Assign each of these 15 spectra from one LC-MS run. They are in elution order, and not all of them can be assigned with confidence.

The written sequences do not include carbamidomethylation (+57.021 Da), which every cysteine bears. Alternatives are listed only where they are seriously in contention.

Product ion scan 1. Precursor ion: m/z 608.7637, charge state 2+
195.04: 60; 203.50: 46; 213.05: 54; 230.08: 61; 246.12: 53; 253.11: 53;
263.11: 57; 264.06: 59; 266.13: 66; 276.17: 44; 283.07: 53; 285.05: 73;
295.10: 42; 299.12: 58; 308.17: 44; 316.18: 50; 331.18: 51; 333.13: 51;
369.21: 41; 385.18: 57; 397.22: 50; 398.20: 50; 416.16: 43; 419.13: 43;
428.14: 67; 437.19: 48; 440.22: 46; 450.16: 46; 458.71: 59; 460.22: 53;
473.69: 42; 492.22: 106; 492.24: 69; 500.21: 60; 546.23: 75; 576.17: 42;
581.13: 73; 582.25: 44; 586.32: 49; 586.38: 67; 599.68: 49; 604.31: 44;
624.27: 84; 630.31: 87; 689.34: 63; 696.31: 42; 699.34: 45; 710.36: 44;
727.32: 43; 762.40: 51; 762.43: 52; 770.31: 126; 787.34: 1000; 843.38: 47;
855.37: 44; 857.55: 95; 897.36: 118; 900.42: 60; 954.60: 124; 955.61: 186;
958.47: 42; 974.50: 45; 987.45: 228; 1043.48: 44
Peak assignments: y5 (624.27), y6 (787.34), y7 (900.42), y8 (987.45), b2 (230.08), y4-NH3 (492.22), y6-NH3 (770.31), b2-NH3 (213.05), internal-YDNG (450.16)
Assignment: DNSIYDNGYR (high, 90%)
PTMs: none
Molecular formula: C51H73N15O20
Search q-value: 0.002
Precursor neutral mass: 1215.513 Da

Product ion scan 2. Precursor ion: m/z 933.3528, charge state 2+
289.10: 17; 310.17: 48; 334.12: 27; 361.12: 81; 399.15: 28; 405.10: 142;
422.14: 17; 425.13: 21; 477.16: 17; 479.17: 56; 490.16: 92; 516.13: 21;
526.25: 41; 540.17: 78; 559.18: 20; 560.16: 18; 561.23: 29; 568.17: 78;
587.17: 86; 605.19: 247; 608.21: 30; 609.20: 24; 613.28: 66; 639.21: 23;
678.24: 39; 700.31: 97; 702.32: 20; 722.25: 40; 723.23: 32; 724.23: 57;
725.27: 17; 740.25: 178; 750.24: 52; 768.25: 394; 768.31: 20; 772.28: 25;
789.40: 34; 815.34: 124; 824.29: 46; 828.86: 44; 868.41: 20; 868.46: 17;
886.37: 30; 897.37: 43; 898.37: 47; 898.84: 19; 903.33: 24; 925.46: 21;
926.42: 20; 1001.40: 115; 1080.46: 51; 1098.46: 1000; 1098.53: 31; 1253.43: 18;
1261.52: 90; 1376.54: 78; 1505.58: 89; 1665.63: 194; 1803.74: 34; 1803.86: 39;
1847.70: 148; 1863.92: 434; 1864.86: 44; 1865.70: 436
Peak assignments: y2 (310.17), y4 (526.25), y5 (613.28), y6 (700.31), y7 (815.34), y8 (886.37), y9 (1001.40), y10 (1098.46), y11 (1261.52), y12 (1376.54), y13 (1505.58), y14 (1665.63), b3 (361.12), b4 (490.16), b5 (605.19), b6 (768.25), b11 (1253.43), y10-H2O (1080.46), b5-H2O (587.17), b6-H2O (750.24), a6 (740.25), precursor (1865.70), internal-PDAD (399.15), internal-CED (405.10), internal-CEDY (568.17)
Assignment: AECEDYPDADSSESYK (very high, 99%)
PTMs: only the fixed ones
Molecular formula: C76H108N18O35S
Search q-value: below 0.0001
Precursor neutral mass: 1864.691 Da

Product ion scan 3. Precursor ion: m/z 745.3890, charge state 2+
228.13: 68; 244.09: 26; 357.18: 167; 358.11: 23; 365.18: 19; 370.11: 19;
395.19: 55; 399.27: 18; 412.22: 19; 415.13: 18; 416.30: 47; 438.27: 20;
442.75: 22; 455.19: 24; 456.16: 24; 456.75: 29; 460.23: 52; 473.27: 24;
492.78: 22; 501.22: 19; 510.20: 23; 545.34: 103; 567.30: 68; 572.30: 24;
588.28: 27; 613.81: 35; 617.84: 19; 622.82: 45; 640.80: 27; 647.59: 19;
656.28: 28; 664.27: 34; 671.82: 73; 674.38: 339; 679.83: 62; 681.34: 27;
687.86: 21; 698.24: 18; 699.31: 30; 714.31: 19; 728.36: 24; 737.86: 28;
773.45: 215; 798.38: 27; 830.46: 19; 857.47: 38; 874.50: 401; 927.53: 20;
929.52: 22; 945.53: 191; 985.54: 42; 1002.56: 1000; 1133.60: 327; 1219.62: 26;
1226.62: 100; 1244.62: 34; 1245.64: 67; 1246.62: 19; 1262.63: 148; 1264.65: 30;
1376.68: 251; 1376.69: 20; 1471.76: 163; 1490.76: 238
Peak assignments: y3 (416.30), y4 (545.34), y5 (674.38), y6 (773.45), y7 (874.50), y8 (945.53), y8^2 (473.27), y9 (1002.56), y10 (1133.60), y10^2 (567.30), y11 (1262.63), y12 (1376.68), b2 (228.13), b3 (357.18), y3-NH3 (399.27), y7-NH3 (857.47), y8-H2O (927.53), y9-NH3 (985.54), y9-H2O^2 (492.78), y11-H2O (1244.62), y11-H2O^2 (622.82), y12-H2O^2 (679.83), b7-H2O (699.31), b8-H2O (798.38)
Assignment: LNEMGATVEELKR (very high, 99%)
PTMs: none
Molecular formula: C62H108N18O22S
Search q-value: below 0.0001
Precursor neutral mass: 1488.763 Da

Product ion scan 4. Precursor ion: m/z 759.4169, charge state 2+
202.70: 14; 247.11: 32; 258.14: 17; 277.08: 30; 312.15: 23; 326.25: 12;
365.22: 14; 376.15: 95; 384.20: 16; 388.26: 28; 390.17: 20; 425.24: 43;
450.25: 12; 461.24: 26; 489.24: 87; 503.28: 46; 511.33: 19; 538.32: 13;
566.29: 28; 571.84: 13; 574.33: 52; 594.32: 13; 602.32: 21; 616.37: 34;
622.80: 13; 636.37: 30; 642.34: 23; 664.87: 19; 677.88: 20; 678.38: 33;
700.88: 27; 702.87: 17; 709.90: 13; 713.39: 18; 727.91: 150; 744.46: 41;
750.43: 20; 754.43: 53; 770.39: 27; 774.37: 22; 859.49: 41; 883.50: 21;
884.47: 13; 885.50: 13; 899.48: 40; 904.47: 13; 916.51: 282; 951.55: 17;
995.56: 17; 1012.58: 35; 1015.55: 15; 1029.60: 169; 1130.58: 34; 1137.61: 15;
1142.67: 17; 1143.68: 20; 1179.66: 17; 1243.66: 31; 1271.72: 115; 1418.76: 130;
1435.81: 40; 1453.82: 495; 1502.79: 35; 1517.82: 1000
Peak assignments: y3 (388.26), y4 (503.28), y5 (616.37), y6 (744.46), y7 (859.49), y8 (916.51), y9 (1029.60), y10 (1142.67), y10^2 (571.84), y11 (1271.72), y11^2 (636.37), y12 (1418.76), b2 (247.11), b3 (376.15), b4 (489.24), b5 (602.32), b7 (774.37), b9 (1015.55), b10 (1130.58), b11 (1243.66), y2-NH3 (258.14), y8-NH3 (899.48), y8-NH3^2 (450.25), y9-NH3 (1012.58), y12-H2O^2 (700.88), b4-CH4SO (425.24), b5-CH4SO (538.32), b8-H2O (884.47), b9-CH4SO (951.55), b11-CH4SO (1179.66), a4 (461.24), a5 (574.33), precursor (1517.82), internal-M[Oxidation]EL (390.17)
Assignment: VM[Oxidation]ELLGDKIDLQK (very high, 99%)
PTMs: oxidation on M2
Molecular formula: C66H116N16O22S
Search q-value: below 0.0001
Precursor neutral mass: 1516.819 Da

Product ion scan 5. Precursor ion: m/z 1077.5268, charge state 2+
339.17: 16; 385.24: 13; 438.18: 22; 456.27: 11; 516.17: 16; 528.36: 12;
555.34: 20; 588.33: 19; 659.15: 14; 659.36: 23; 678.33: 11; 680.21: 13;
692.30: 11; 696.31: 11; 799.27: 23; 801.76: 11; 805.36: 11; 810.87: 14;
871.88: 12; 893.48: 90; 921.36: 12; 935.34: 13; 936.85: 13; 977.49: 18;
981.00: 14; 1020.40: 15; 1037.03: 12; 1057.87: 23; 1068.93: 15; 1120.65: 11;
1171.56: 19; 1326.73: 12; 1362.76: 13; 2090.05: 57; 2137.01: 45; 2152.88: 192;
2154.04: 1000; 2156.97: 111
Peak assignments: y5 (588.33), y6 (659.36), y8 (893.48), b6 (680.21), b8 (921.36), precursor (2154.04)
Assignment: SDM[Oxidation]NSEIQNILPHAEAIQK (high, 90%)
PTMs: oxidation on M3
Molecular formula: C90H148N26O33S
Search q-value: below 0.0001
Precursor neutral mass: 2153.039 Da

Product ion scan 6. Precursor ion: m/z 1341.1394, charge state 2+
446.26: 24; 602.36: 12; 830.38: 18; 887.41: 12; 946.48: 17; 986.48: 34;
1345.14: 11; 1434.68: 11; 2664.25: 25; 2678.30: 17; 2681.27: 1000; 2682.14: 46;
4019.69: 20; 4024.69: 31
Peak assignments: y4 (446.26), y6 (602.36), y9 (946.48), b9 (830.38), b10 (887.41), b11 (986.48), precursor (2681.27)
Assignment: VAAVSSEDAGVYVCQAQNTEGVAEVK (low, 60%)
Precursor neutral mass: 2680.264 Da

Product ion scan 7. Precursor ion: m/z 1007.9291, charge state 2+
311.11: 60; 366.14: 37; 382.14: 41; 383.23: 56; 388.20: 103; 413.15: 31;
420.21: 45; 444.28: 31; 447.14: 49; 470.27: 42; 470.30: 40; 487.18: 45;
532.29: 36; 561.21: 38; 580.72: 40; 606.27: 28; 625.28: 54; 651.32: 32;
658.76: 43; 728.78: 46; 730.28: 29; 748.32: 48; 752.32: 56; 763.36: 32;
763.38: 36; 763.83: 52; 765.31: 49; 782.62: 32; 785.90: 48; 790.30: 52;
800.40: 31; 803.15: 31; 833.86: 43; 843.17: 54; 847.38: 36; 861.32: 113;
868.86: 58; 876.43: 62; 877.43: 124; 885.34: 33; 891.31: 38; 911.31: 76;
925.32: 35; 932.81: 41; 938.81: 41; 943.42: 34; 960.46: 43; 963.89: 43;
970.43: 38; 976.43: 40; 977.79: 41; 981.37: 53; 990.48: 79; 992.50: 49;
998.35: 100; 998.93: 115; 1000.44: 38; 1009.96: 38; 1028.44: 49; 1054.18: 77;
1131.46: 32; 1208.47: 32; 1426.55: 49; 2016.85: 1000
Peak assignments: y6 (532.29), y8 (763.36), y9 (876.43), b3 (366.14), b7 (861.32), precursor-H2O^2 (998.93)
Assignment: M[Oxidation]FAYMNSYDLACSVGGGR (low, 60%); alternatively MFAYM[Oxidation]NSYDLACSVGGGR (very low, 30%)
Precursor neutral mass: 2013.844 Da

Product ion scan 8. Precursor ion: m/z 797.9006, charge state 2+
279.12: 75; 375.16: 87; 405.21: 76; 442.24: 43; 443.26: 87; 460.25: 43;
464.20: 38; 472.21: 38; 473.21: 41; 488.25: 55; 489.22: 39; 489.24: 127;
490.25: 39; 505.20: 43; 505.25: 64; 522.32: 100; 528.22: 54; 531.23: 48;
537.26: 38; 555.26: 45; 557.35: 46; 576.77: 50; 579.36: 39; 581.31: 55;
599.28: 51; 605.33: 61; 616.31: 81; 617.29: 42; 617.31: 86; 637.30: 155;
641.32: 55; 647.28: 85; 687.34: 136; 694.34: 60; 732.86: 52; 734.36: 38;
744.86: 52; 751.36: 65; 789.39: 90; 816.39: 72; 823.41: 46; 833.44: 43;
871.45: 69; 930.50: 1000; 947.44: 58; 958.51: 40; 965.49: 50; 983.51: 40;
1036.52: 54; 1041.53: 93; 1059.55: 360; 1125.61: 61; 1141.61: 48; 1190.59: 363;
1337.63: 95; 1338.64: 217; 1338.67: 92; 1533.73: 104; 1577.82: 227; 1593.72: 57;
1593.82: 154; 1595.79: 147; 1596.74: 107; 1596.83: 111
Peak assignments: y4 (443.26), y7 (833.44), y8 (930.50), y9 (1059.55), y10 (1190.59), y11 (1337.63), b4 (405.21), y9-H2O (1041.53), b6-H2O (647.28), precursor-NH3^2 (789.39), internal-PNYL (488.25), internal-PNYLQ (616.31), internal-PNYLQA (687.34)
Assignment: GSLFMEPNYLQAPK (high, 90%)
PTMs: none
Molecular formula: C73H111N17O21S
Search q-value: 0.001
Precursor neutral mass: 1593.787 Da

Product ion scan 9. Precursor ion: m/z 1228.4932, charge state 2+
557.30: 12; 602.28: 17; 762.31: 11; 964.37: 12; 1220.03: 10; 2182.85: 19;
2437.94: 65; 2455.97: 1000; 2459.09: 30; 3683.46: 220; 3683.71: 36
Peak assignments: y5 (602.28), y6 (762.31), y8 (964.37), y19 (2182.85), b5 (557.30), precursor (2455.97)
Assignment: WSIGICADLCSNDSDCPNDEK (high, 90%)
PTMs: only the fixed ones
Molecular formula: C98H150N28O40S3
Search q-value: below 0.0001
Precursor neutral mass: 2454.972 Da

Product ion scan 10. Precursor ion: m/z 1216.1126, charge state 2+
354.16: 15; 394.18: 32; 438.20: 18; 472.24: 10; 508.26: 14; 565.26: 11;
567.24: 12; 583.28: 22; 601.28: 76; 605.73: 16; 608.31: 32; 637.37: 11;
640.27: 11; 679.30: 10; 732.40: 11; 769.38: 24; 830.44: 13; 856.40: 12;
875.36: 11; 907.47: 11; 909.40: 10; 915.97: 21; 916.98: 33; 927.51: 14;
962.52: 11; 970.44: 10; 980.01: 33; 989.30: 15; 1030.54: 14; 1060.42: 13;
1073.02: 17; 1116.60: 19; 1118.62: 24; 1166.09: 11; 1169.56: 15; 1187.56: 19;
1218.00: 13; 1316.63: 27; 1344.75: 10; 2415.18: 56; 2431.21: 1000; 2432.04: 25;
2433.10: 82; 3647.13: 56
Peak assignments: y3 (394.18), y5 (608.31), y8 (962.52), y10 (1116.60), y17^2 (915.97), y18^2 (980.01), y19^2 (1030.54), b5 (601.28), b7 (769.38), b8 (856.40), b11 (1187.56), y17-NH3^2 (907.47), b3-H2O (354.16), b5-H2O (583.28), b9-NH3 (970.44), b11-H2O (1169.56), precursor (2431.21)
Assignment: EELTQPASMTVQPGQLLTISCK (high, 90%)
PTMs: only the fixed ones
Molecular formula: C103H175N27O36S2
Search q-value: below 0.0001
Precursor neutral mass: 2430.211 Da

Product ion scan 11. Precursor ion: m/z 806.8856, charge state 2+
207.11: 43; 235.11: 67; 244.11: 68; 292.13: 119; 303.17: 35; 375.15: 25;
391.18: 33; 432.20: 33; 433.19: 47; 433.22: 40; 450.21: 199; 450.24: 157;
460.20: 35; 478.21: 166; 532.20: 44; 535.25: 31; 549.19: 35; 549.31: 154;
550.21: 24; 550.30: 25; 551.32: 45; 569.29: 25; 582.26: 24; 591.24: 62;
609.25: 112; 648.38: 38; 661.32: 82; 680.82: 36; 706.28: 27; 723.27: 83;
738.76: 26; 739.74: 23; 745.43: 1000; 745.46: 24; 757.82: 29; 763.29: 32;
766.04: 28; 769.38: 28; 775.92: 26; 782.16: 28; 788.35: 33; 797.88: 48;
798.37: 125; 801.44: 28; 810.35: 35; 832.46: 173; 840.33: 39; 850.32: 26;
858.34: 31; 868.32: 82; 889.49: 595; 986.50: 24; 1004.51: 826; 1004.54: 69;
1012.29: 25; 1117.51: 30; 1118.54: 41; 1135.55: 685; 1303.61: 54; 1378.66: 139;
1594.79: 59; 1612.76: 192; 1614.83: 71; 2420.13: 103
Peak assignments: y2 (303.17), y3 (450.24), y4 (549.31), y5 (648.38), y6 (745.43), y7 (832.46), y8 (889.49), y9 (1004.51), y10 (1135.55), y11^2 (661.32), y12 (1378.66), b2 (235.11), b3 (292.13), b4 (478.21), b5 (609.25), b8 (868.32), y9-H2O (986.50), y11-H2O (1303.61), y12-H2O^2 (680.82), b4-H2O (460.20), b5-H2O (591.24), b7-H2O (763.29), b8-H2O (850.32), a2 (207.11), a4 (450.21), a8 (840.33), precursor-H2O^2 (797.88), precursor-NH3^2 (798.37), internal-GW (244.11), internal-GWM (375.15), internal-FGW (391.18)
Assignment: SFGWMDGSPVVFQR (very high, 99%)
PTMs: none
Molecular formula: C74H105N19O20S
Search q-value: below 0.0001
Precursor neutral mass: 1611.757 Da

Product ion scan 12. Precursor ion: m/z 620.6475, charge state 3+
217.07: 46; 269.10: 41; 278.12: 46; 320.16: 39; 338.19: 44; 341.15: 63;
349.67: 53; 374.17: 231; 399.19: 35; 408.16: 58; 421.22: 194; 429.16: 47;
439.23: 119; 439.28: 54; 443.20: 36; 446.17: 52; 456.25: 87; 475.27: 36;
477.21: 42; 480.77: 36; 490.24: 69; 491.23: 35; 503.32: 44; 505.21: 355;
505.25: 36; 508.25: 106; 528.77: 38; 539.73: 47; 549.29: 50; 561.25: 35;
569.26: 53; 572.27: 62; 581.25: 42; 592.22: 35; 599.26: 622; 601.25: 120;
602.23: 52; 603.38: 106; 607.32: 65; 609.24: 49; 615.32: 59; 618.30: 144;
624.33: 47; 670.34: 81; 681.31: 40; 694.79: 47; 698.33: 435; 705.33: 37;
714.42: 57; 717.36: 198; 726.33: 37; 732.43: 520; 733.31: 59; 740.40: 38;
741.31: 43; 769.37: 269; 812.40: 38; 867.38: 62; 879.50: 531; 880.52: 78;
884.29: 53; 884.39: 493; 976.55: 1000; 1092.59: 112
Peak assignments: y5 (603.38), y6 (732.43), y7 (879.50), y8 (976.55), b4 (439.23), b5 (599.26), b6 (698.33), b6^2 (349.67), b7 (769.37), b8 (884.39), b9^2 (491.23), b12^2 (694.79), y6-H2O (714.42), b4-H2O (421.22), b5-H2O (581.25), internal-PFE (374.17), internal-FEM (408.16), internal-PFEM (505.21), internal-PFEMI (618.30), internal-PFEMIV (717.36)
Assignment: THSICVADPFEMIVLK (very high, 99%)
PTMs: only the fixed ones
Molecular formula: C83H134N20O24S2
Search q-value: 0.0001
Precursor neutral mass: 1858.921 Da

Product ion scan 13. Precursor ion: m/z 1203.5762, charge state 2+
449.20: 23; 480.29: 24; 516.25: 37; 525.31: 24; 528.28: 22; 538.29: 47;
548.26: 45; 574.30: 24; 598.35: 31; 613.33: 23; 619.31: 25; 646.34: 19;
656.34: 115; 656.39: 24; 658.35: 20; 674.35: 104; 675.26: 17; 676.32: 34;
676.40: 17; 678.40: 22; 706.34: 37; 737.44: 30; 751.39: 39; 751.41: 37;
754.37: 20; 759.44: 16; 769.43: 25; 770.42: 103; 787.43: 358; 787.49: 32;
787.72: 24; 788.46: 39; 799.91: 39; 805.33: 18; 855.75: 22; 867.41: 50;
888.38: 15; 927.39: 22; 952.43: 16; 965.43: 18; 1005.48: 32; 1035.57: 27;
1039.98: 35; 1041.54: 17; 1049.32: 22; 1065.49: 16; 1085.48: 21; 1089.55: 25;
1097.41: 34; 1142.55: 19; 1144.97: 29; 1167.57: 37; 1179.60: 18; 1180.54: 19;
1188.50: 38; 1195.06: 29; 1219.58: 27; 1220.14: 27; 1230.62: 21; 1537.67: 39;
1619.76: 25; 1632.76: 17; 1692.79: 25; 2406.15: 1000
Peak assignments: y5 (548.26), y6 (619.31), y7 (706.34), y9 (965.43), y19^2 (1039.98), b6 (674.35), b7 (787.43), b5-H2O (525.31), b6-H2O (656.34), b7-H2O (769.43), b7-NH3 (770.42), a7 (759.44), precursor-NH3^2 (1195.06), precursor (2406.15)
Assignment: LTLSQMIPELDAECVSAASDQK (high, 90%)
PTMs: only the fixed ones
Molecular formula: C100H168N26O38S2
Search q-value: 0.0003
Precursor neutral mass: 2405.138 Da

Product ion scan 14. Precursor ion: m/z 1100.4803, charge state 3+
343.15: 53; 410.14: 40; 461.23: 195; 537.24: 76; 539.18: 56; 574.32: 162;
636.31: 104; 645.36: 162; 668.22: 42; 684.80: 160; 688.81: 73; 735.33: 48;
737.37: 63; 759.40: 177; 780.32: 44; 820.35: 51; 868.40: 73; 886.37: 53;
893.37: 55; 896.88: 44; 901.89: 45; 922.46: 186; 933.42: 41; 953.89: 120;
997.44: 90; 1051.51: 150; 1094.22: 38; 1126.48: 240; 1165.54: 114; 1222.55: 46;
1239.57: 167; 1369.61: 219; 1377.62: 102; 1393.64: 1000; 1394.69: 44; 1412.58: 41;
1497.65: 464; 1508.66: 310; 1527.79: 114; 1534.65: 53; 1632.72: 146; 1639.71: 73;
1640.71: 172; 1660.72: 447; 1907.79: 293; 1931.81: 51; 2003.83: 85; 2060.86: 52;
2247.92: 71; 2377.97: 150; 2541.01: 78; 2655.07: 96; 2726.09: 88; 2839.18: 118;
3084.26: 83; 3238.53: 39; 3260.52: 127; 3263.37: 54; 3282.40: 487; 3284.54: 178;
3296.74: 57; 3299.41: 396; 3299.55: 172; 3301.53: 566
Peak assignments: y4 (461.23), y5 (574.32), y6 (645.36), y7 (759.40), y8 (922.46), y9 (1051.51), y10 (1165.54), y12 (1393.64), y13 (1508.66), y14 (1639.71), y14^2 (820.35), y15^2 (901.89), y16 (1931.81), y17 (2060.86), b5 (537.24), b6 (636.31), b8 (868.40), b9 (997.44), b10 (1126.48), b11 (1239.57), b12^2 (684.80), b13 (1497.65), b14 (1660.72), b16^2 (953.89), b17 (2003.83), b20 (2377.97), b21 (2541.01), b22 (2655.07), b23 (2726.09), b24 (2839.18), y12-NH3^2 (688.81), y15-NH3^2 (893.37), b11-NH3 (1222.55), a14 (1632.72), precursor (3299.41), internal-PMN (343.15), internal-YMD (410.14), internal-EYMD (539.18)
Assignment: NHDGIVTMEELEEYMDPMNEYNALNEAK (very high, 99%)
PTMs: none
Molecular formula: C139H211N35O52S3
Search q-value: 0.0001
Precursor neutral mass: 3298.419 Da

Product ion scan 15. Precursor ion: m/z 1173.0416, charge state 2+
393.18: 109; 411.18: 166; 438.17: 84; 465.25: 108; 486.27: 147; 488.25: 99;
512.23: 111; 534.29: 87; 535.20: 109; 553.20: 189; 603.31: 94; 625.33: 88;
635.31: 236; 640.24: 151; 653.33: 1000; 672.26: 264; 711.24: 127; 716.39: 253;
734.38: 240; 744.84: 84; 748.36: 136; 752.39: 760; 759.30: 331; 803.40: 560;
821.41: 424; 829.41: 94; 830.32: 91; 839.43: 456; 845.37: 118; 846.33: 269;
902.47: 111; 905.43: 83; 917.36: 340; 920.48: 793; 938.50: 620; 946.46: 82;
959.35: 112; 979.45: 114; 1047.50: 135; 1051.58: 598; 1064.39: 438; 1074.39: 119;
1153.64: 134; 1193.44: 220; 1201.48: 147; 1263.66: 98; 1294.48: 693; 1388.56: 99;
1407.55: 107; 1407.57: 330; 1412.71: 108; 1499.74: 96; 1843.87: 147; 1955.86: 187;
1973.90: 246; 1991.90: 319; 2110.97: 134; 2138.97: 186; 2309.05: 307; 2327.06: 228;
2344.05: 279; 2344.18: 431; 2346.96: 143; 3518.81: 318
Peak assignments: y4 (411.18), y5 (512.23), y6 (672.26), y7 (759.30), y8 (846.33), y9 (917.36), y10 (1064.39), y11 (1193.44), y12 (1294.48), y13 (1407.57), b6 (653.33), b7 (752.39), b8 (839.43), b9 (938.50), b10 (1051.58), b14 (1499.74), b19 (1991.90), b20 (2138.97), y4-H2O (393.18), b5-H2O (488.25), b6-H2O (635.31), b7-H2O (734.38), b8-H2O (821.41), b9-H2O (920.48), b12-H2O (1263.66), b19-H2O (1973.90), a6 (625.33), a20 (2110.97)
Assignment: FAVSTFVSVLTEM[Oxidation]ASSCTGFST (very high, 99%)
PTMs: oxidation on M13
Molecular formula: C102H157N23O36S2
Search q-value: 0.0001
Precursor neutral mass: 2344.069 Da

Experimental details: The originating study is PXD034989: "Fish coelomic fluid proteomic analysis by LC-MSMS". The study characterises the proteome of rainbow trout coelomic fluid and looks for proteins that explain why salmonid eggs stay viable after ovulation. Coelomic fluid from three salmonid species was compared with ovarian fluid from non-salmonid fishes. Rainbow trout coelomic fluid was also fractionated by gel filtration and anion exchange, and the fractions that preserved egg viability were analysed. The peptides come from proteins digested with trypsin. Recorded on timsTOF Pro.